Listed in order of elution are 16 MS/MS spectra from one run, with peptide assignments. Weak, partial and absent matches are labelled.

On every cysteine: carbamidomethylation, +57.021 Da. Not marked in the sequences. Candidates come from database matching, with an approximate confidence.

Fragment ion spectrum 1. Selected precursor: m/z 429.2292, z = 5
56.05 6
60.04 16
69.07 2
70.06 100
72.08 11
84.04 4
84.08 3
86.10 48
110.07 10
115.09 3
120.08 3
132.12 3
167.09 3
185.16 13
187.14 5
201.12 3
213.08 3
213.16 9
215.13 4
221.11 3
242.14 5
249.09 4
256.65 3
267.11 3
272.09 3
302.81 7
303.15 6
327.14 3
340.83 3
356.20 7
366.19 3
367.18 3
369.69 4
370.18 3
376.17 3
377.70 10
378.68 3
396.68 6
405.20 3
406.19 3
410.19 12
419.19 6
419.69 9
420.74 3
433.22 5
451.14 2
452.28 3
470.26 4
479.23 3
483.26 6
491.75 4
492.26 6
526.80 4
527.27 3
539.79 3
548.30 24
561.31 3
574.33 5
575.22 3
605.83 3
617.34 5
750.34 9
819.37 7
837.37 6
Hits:
1. TLHPEDGSPIIVEHGDK[+43.0058]VR (speculative)
Ions assigned:
617.34	y5
377.70	y6++
491.75	y8++
548.30	y9++
215.13	b2
750.34	b7
837.37	b8
419.19	b8++
433.22	y7-H2O++
539.79	y9-NH3++
819.37	b8-H2O
410.19	b8-H2O++
187.14	a2
60.04	immonium S
70.06	immonium P
72.08	immonium V
84.04	immonium E-H2O
86.10	immonium L/I
110.07	immonium H

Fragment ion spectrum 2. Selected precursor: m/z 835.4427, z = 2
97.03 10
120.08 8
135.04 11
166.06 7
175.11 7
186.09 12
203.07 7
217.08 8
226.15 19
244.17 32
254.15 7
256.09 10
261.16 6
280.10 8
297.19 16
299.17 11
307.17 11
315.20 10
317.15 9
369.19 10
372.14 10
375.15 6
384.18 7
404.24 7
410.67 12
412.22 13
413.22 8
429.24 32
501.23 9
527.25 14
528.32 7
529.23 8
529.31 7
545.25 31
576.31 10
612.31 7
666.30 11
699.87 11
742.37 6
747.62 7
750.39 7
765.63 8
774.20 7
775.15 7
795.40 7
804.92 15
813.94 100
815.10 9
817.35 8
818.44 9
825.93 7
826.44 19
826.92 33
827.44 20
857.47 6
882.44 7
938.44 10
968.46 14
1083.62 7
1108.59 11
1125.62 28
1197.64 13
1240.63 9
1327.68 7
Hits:
1. LGTASDPK[+43.0058]DTIVGQPK (good)
Mods: carbamylation on K8 | Monoisotopic mass: 1668.8683 Da | Order not fixed by the main ion series: L1-G2, S5-D6, P7-K8, D9-I11, G13-Q14, P15-K16
Ions assigned:
244.17	y2
429.24	y4
528.32	y5
857.47	y8
1125.62	y10
1327.68	y12
699.87	y13++
750.39	y14++
545.25	b6
226.15	y2-H2O
1108.59	y10-NH3
254.15	b3-H2O
412.22	b5-H2O
527.25	b6-H2O
795.40	b8-H2O
612.31	b12-H2O++
826.44	parent-H2O++
826.92	parent-NH3++
317.15	GTAS internal

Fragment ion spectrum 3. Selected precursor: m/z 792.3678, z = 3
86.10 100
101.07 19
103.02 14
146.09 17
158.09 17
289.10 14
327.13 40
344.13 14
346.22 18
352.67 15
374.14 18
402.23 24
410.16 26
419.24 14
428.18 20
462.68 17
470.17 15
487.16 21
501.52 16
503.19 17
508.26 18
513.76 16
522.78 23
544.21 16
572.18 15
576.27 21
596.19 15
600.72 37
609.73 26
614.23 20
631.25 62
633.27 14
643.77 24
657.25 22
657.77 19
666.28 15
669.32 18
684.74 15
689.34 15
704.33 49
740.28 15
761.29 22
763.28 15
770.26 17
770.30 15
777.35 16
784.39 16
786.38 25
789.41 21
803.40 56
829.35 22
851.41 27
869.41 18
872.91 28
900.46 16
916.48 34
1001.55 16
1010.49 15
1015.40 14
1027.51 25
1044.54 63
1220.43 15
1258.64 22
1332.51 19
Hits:
1. QCENVCPNDTIQIVQDDK[+43.0058]R (tentative)
Ions assigned:
346.22	y2
576.27	y4
704.33	y5
352.67	y5++
803.40	y6
916.48	y7
1044.54	y8
522.78	y8++
872.91	y14++
289.10	b2
631.25	b5
158.09	y1-NH3
786.38	y6-NH3
1027.51	y8-NH3
513.76	y8-H2O++
784.39	y13-NH3++
614.23	b5-NH3
487.16	CPND internal
503.19	CENV internal
669.32	PNDTIQ internal
86.10	immonium L/I

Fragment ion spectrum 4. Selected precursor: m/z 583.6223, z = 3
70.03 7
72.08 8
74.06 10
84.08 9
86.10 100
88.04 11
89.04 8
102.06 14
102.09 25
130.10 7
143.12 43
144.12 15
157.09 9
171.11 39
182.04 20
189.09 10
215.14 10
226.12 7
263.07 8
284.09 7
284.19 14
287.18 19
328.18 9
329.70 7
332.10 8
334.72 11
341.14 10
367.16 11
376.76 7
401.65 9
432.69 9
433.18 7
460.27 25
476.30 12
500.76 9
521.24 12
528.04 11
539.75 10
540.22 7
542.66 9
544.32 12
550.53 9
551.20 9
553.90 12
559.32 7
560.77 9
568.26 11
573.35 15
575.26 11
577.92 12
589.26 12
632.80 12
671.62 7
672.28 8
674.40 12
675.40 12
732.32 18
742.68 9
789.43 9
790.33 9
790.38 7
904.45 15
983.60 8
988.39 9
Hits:
1. AVLGDM[+15.9949]ELDDTLNK[+43.0058]R (good)
Mods: oxidation on M6 and carbamylation on K14 | Monoisotopic mass: 1747.8411 Da | Order not fixed by the main ion series: A1-V2, G4-E7, N13-R15
Ions assigned:
460.27	y3
573.35	y4
287.18	y4++
674.40	y5
789.43	y6
904.45	y7
171.11	b2
284.19	b3
732.32	b7
500.76	y8-NH3++
143.12	a2
72.08	immonium V
74.06	immonium T
86.10	immonium L/I
102.06	immonium E

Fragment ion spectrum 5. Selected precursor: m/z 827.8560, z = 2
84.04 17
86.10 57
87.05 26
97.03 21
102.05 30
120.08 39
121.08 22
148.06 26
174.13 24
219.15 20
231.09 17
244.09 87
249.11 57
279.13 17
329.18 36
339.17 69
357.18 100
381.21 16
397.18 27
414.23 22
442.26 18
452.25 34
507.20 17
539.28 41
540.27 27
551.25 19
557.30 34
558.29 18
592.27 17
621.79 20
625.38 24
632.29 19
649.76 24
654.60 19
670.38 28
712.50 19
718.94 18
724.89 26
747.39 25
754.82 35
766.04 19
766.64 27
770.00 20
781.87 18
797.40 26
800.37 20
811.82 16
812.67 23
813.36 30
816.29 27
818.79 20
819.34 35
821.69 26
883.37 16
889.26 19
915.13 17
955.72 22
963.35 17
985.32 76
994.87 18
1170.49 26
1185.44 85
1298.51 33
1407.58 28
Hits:
1. ENLISLPDEDEETE plus a sodium ion in place of a proton (+21.982 Da), site not determined (good)
Ions assigned:
148.06	y1
249.11	y2
507.20	y4
985.32	y8
1185.44	y10
1298.51	y11
244.09	b2
357.18	b3
557.30	b5
670.38	b6
231.09	y2-H2O
339.17	b3-H2O
452.25	b4-H2O
539.28	b5-H2O
540.27	b5-NH3
102.05	a1
329.18	a3
819.34	parent-NH3++
84.04	immonium E-H2O
86.10	immonium L/I
87.05	immonium N

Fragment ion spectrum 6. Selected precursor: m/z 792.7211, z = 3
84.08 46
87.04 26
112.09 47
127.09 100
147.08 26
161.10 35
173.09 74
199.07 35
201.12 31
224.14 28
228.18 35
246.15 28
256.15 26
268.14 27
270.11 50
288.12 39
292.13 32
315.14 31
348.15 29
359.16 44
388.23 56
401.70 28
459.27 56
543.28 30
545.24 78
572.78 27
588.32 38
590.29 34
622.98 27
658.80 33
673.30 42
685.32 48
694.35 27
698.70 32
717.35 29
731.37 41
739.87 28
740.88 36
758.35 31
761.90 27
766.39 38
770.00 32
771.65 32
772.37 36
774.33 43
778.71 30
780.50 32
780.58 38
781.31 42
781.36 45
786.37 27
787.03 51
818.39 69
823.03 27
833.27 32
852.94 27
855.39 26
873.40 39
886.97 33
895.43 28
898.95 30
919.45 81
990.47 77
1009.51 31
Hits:
1. ATDAWQTVLDNK[+43.0058]ATTEEAAAAR (good)
Mods: carbamylation on K12 | Monoisotopic mass: 2375.1353 Da | Order not fixed by the main ion series: A1-T2, L9-K12, A21-R22
Ions assigned:
246.15	y2
388.23	y4
459.27	y5
588.32	y6
717.35	y7
818.39	y8
919.45	y9
990.47	y10
1009.51	y18++
173.09	b2
288.12	b3
359.16	b4
545.24	b5
673.30	b6
774.33	b7
873.40	b8
572.78	y11-NH3++
270.11	b3-H2O
855.39	b8-H2O
685.32	b12-NH3++
112.09	immonium R-NH3

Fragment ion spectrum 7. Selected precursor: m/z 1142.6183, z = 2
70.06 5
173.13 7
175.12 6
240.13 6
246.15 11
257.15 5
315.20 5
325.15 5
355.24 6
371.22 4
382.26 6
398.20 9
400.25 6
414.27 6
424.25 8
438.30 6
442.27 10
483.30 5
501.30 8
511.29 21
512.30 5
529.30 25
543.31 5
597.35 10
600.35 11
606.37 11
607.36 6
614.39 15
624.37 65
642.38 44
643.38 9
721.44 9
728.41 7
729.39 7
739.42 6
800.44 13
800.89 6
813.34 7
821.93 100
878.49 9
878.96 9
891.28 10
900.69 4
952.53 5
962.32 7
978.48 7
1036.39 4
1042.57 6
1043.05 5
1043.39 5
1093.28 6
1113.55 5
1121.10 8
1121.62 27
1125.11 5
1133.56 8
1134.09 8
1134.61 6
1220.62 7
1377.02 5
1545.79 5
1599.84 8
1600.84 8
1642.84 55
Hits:
1. TVGTGILPPEVAK[+43.0058]SYGATGPVAR (good)
Mods: carbamylation on K13 | Monoisotopic mass: 2283.2223 Da | Order not fixed by the main ion series: T1-V2, G3-I6, P9-V11, A12-K13, S14-Y15, G16-A17, T18-G19, P20-V21
Ions assigned:
175.12	y1
246.15	y2
442.27	y4
600.35	y6
728.41	y8
978.48	y10
1220.62	y12
1545.79	y15
1642.84	y16
821.93	y16++
878.49	y17++
1042.57	y21++
529.30	b6
642.38	b7
739.42	b8
240.13	b3-H2O
398.20	b5-H2O
511.29	b6-H2O
624.37	b7-H2O
721.44	b8-H2O
173.13	a2
501.30	a6
1134.09	parent-NH3++
70.06	immonium P

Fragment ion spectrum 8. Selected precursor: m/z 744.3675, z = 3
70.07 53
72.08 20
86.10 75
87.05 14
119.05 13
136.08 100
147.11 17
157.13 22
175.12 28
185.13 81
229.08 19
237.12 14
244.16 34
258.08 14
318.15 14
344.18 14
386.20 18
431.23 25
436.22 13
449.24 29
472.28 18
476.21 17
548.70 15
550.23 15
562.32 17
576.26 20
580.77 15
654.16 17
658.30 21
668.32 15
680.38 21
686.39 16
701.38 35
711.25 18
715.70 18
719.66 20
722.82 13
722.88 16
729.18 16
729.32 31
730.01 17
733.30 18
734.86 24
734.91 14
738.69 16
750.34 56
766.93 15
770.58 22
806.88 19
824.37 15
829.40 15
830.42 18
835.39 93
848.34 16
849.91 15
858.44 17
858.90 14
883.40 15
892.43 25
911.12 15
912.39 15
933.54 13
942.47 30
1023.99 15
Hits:
1. ALYTLGLPDEHYATPLGEDR (good)
Mods: none | Monoisotopic mass: 2230.0906 Da | Order not fixed by the main ion series: A1-L2, P8-Y12, A13-L16, G17-D19
Ions assigned:
175.12	y1
476.21	y4
858.44	y8
750.34	y13++
806.88	y14++
835.39	y15++
942.47	y17++
1023.99	y18++
185.13	b2
449.24	b4
562.32	b5
431.23	b4-H2O
157.13	a2
738.69	parent-NH3+++
70.07	immonium P
86.10	immonium L/I
136.08	immonium Y

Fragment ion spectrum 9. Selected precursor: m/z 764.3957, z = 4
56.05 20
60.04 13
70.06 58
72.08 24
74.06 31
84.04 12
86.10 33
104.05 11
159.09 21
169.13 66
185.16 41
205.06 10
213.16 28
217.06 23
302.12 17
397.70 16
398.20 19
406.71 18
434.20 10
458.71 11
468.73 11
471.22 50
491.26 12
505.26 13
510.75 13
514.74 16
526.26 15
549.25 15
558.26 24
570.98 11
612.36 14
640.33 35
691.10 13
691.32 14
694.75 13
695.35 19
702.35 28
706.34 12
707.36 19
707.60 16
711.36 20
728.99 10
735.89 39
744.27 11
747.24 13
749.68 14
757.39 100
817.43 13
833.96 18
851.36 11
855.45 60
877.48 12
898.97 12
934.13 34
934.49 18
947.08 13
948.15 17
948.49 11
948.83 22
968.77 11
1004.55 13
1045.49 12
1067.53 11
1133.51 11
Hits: not identified

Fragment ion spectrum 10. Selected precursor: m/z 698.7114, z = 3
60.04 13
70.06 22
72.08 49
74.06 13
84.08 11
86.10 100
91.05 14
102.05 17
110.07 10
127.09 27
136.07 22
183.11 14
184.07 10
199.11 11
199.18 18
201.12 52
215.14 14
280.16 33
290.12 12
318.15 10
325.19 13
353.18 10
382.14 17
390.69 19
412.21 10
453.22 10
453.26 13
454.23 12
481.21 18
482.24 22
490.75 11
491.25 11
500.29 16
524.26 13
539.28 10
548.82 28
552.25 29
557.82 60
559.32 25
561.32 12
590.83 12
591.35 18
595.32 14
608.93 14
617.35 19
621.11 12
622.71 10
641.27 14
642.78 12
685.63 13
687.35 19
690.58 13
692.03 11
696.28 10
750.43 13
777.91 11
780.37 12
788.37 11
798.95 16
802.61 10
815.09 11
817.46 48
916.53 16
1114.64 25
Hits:
1. YAM[+15.9949]VAGK[+43.0058]LSPTVSIIDIEK (good)
Mods: oxidation on M3 and carbamylation on K7 | Monoisotopic mass: 2093.1078 Da | Order not fixed by the main ion series: Y1-M3, G6-K7, L8-S9, S13-I14, I15-E18
Ions assigned:
74.06	y1++
617.35	y5
817.46	y7
916.53	y8
1114.64	y10
557.82	y10++
382.14	b3
481.21	b4
552.25	b5
780.37	b7
390.69	b7++
490.75	b9++
539.28	b10++
500.29	y9-H2O++
548.82	y10-H2O++
798.95	y15-NH3++
318.15	b3-CH4SO
482.24	b9-NH3++
524.26	a5
199.11	PT internal
201.12	LS internal
60.04	immonium S
70.06	immonium P
72.08	immonium V
86.10	immonium L/I
102.05	immonium E
136.07	immonium Y

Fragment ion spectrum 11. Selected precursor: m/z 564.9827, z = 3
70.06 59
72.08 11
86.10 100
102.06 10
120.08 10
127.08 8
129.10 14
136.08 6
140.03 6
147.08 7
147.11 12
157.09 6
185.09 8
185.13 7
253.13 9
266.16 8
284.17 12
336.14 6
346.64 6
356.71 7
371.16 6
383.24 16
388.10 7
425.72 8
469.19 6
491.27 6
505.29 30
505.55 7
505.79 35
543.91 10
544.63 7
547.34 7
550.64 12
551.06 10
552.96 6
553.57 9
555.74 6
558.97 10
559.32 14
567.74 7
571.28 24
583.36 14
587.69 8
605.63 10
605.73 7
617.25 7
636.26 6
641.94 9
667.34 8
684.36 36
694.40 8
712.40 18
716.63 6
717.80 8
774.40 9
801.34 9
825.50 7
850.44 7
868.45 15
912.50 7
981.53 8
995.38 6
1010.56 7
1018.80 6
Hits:
1. [+43.0058]-LREELPSLESLVHK (fair)
Ions assigned:
284.17	y2
383.24	y3
583.36	y5
712.40	y6
825.50	y7
912.50	y8
505.29	y9++
571.28	b4
684.36	b5
868.45	b7
981.53	b8
491.27	b8++
266.16	y2-H2O
694.40	y6-H2O
667.34	b5-NH3
850.44	b7-H2O
425.72	b7-H2O++
129.10	a1
558.97	parent-H2O+++
70.06	immonium P
72.08	immonium V
86.10	immonium L/I
102.06	immonium E
505.79	y9++ isotope

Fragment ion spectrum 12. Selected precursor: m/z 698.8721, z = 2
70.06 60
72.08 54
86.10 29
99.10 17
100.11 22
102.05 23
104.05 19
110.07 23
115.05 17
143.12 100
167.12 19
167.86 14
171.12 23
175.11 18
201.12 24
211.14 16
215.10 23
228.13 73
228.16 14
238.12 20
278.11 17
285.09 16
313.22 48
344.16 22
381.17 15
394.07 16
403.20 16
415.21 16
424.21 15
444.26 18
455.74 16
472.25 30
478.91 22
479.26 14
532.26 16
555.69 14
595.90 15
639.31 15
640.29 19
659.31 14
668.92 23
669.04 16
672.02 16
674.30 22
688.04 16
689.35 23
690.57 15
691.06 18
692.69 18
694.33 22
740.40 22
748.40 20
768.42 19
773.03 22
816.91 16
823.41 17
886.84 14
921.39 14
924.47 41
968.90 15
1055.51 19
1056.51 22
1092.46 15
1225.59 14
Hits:
1. GLGLMTAIEFDTK with an M+1 precursor (good)
Mods: none | Monoisotopic mass: 1394.7116 Da | Order not fixed by the main ion series: G1-L2, A7-I8, E9-K13
Ions assigned:
639.31	y5
823.41	y7
924.47	y8
1055.51	y9
1225.59	y11
228.13	b3
472.25	b5
143.12	a2
689.35	parent-H2O++
403.20	GLMT internal
86.10	immonium L/I
102.05	immonium E
104.05	immonium M
1056.51	y9 isotope

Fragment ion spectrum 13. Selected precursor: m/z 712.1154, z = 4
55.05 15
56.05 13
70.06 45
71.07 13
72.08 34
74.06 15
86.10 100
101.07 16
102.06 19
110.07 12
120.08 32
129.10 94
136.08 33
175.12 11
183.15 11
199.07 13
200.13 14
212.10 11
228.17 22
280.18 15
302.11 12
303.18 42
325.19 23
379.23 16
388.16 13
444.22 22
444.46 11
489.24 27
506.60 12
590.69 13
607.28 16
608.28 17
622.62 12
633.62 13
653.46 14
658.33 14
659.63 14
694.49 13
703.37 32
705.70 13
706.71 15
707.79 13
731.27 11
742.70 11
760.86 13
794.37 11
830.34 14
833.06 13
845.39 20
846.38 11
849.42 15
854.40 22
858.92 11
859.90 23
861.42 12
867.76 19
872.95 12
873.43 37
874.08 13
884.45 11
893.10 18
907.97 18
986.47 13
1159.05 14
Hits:
1. VKPNLVLSEASPDELIAEAQTLADQR + a potassium ion in place of a proton (+37.956 Da) (site open) (tentative)
Ions assigned:
175.12	y1
303.18	y2
489.24	y4
703.37	y6
854.40	y15++
228.17	b2
907.97	b17++
884.45	y8-H2O
845.39	y15-H2O++
325.19	PNL internal
70.06	immonium P
72.08	immonium V
74.06	immonium T
86.10	immonium L/I
101.07	immonium Q
102.06	immonium E

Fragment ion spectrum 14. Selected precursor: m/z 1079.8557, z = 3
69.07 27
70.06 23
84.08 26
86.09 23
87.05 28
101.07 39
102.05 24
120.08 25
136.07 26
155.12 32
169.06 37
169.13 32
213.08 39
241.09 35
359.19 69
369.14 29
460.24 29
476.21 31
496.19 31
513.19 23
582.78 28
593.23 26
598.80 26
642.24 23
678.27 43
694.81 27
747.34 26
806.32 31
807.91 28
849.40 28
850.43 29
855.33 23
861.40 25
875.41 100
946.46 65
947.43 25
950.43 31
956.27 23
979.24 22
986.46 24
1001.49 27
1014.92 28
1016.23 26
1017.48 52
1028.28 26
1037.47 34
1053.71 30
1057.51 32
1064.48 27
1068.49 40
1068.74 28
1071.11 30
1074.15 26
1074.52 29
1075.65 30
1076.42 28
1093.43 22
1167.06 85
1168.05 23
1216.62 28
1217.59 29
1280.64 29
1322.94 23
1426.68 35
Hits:
1. EEQGSFQVGYLAGLLTTQEFAAGAGETTPDK and a sodium ion in place of a proton (+21.982 Da), position not fixed by the fragments (tentative)
Ions assigned:
359.19	y3
460.24	y4
747.34	y7
875.41	y9
946.46	y10
1017.48	y11
582.78	y12++
1167.06	y23++
1216.62	y24++
1280.64	y25++
678.27	b6
806.32	b7
241.09	b2-H2O
369.14	b3-H2O
513.19	b5-H2O
102.05	a1
1074.15	parent-NH3+++
70.06	immonium P
86.09	immonium L/I
120.08	immonium F
136.07	immonium Y

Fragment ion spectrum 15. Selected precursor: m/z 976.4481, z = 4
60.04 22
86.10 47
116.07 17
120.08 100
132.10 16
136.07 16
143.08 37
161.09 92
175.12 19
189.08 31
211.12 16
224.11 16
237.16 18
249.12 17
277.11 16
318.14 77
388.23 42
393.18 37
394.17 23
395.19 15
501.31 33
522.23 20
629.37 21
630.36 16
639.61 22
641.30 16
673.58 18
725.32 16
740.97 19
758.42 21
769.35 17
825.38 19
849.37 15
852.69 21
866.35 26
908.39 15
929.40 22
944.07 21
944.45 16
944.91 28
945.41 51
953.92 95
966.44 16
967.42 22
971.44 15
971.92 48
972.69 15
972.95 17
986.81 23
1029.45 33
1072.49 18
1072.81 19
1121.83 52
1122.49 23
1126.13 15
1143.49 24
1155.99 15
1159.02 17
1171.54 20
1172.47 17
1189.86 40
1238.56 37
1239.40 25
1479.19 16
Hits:
1. STFGFFEEGAGGYHEALEHADHDLYESFEGALGGVR with an M+1 precursor (good)
Mods: none | Monoisotopic mass: 3900.7292 Da | Order not fixed by the main ion series: S1-T2, F3-G4, G9-F28, G30-A31, G33-V35
Ions assigned:
175.12	y1
388.23	y4
501.31	y5
629.37	y7
758.42	y8
1479.19	y28++
1029.45	y29+++
1072.49	y30+++
1238.56	y34+++
189.08	b2
393.18	b4
945.41	b8
318.14	b3-H2O
522.23	b5-H2O
60.04	a1
161.09	a2
971.92	parent-NH3++++
249.12	TF internal
86.10	immonium L/I
120.08	immonium F
136.07	immonium Y

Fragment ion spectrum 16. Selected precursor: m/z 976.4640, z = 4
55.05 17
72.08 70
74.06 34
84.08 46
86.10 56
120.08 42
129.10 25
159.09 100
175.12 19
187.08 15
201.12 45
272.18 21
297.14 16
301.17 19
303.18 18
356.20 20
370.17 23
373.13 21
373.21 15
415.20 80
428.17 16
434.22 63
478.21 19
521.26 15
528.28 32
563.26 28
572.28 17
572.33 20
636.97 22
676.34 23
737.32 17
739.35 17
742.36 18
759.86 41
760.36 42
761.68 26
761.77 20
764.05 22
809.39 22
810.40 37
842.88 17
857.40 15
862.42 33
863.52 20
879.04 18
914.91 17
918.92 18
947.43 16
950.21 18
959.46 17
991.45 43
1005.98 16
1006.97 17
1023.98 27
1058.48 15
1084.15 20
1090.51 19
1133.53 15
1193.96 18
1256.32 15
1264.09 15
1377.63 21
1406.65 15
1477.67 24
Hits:
1. DIWLNSANEAFKEVMGTSAFAAATGQTVEDALEMQR with an M+1 precursor (tentative)
2. DIWLNSANEAFKEVMGTSAFAAATGQ[+0.9840]TVEDALEMQR (speculative)
3. DIWLNSAN[+0.9840]EAFKEVMGTSAFAAATGQTVEDALEMQR (speculative)
4. DIWLN[+0.9840]SANEAFKEVMGTSAFAAATGQTVEDALEMQR (speculative)
Deamidation and a 13C precursor both add about 1 Da.
Ions assigned for the leading candidate:
175.12	y1
303.18	y2
434.22	y3
563.26	y4
676.34	y5
862.42	y7
991.45	y8
1090.51	y9
1477.67	y13
739.35	y13++
810.40	y15++
1058.48	y30+++
415.20	b3
528.28	b4
759.86	b13++
809.39	b14++
1406.65	b27++
1023.98	b19-H2O++
1133.53	b21-NH3++
201.12	a2
72.08	immonium V
74.06	immonium T
84.08	immonium K-NH3
86.10	immonium L/I
120.08	immonium F
159.09	immonium W

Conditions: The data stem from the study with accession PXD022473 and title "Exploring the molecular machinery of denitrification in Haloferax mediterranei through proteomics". organism=Haloferax mediterranei ATCC 33500. Membrane pellet solubilised with Triton X-100, enriched by DEAE-Sepharose then Q-Sepharose; TCA precipitation, reduction, alkylation, trypsin in-solution digestion, C18 desalting; Agilent 1290 LC with AdvanceBio peptide mapping column, 6550 QTOF, positive ESI, Auto MS/MS top 20. Sample details: strain: R-4 (ATCC 33500); material: membrane fraction (detergent micelles); genotype: wild type; treatment: anaerobic with 50 mM nitrate (denitrifying); time: 6 days anaerobic incubation; medium: 20% salt water with 0.5% yeast extract; extract: Triton X-100 solubilised membrane proteins; method: reversed-phase peptide LC, positive ESI QTOF, Auto MS/MS. enzyme=trypsin. Fragmented by CID.